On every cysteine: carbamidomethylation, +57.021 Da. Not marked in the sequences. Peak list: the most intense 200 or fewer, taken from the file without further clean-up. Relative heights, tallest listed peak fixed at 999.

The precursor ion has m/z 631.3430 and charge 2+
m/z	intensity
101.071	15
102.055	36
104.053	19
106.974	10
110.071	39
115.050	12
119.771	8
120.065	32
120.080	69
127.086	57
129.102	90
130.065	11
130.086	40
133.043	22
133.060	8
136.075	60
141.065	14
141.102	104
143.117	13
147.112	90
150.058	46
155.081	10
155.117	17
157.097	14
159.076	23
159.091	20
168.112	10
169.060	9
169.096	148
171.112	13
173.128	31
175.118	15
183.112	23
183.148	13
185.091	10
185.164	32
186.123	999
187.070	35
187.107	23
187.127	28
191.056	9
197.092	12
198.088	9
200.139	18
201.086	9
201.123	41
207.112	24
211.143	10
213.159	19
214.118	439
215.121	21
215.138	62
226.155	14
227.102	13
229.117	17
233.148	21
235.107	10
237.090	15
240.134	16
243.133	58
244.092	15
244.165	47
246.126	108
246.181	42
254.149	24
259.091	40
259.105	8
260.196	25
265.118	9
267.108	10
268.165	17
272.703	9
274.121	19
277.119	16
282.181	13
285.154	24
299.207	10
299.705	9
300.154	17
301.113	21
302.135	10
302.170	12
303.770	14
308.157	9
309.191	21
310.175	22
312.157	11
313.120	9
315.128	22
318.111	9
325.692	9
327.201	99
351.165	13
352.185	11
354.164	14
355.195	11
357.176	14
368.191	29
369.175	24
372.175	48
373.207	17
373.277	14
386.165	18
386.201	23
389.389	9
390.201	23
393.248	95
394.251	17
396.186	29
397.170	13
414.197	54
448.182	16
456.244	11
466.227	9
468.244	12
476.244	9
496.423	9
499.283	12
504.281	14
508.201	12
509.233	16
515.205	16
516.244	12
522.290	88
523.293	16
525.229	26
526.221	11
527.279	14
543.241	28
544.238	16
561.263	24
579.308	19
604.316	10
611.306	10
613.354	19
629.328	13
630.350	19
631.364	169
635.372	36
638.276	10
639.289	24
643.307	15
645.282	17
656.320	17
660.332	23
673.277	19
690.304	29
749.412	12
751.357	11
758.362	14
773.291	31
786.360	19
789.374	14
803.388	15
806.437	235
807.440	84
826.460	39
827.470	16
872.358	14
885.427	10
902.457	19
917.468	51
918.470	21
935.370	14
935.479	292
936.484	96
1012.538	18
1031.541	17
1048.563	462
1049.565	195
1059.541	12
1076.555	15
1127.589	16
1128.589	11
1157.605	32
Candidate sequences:
1) NVLEGNIEFVK (99%)
Modified residues: none
Monoisotopic mass: 1260.6714 Da
Precursor error: +0.0 ppm
Backbone bonds with an ion: 9 of 10
Observed mass: 1260.671 Da
Residues whose order the peaks leave open: N1-V2
Ions assigned: 102.055 imm E | 120.080 imm F | 129.102 y(1)-H2O | 130.086 y(1)-NH3 | 147.112 y(1) | 159.076 int. EG-CO | 169.060 int. EG-H2O | 185.164 int. VL-CO | 186.123 a(2) | 187.070 int. EG | 187.127 a(2) isotope | 197.092 b(2)-NH3 | 213.159 int. VL | 214.118 b(2) | 215.121 b(2) isotope | 215.138 int. LE-CO | 243.133 int. LE | 246.181 y(2) | 259.105 int. EF-H2O | 277.119 int. EF | 285.154 int. GNI | 299.207 a(3) | 300.154 int. LEG | 301.113 int. EGN | 309.191 b(3)-H2O | 310.175 b(3)-NH3 | 327.201 b(3) | 357.176 int. NIE | 390.201 int. IEF | 393.248 y(3) | 394.251 y(3) isotope | 414.197 int. LEGN | 456.244 b(4) | 468.244 y(8)^2 | 504.281 y(4)-H2O | 522.290 y(4) | 523.293 y(4) isotope | 635.372 y(5) | 749.412 y(6) | 806.437 y(7) | 807.440 y(7) isotope | 917.468 y(8)-H2O | 918.470 y(8)-H2O isotope | 935.479 y(8) | 936.484 y(8) isotope | 1031.541 y(9)-NH3 | 1048.563 y(9) | 1049.565 y(9) isotope

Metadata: The biological source of the sample is Actinia fragacea. Experimental condition: extract: SDT buffer protein extract, trypsin digest. The peptides come from proteins digested with trypsin. Acquisition instrument: Q Exactive HF.